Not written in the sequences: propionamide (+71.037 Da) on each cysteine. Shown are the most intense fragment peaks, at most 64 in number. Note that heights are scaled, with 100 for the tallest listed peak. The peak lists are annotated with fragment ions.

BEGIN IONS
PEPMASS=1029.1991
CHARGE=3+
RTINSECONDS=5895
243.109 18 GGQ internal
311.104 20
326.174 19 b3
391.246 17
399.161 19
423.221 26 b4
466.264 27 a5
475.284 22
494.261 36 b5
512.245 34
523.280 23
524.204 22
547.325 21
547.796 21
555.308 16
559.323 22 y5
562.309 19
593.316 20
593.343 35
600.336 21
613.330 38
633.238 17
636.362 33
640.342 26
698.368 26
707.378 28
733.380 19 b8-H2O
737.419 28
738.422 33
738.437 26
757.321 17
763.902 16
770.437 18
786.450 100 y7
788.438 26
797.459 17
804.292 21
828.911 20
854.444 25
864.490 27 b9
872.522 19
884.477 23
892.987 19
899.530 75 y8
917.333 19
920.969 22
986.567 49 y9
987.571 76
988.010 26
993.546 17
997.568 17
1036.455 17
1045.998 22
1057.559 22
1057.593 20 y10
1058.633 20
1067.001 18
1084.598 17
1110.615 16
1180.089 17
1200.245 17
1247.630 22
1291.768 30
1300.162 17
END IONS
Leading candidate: (fo)-TVPPAVTGITFLSGGQSEEEASINLNAINK 40%; another sequence or form 60%

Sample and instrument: Sample organism: Homo sapiens. Recorded for this sample: material: cerebral cortex; clinical group: chronic traumatic encephalopathy; extract: sarkosyl-insoluble fraction. Enzyme: trypsin. Data acquired on timsTOF Pro.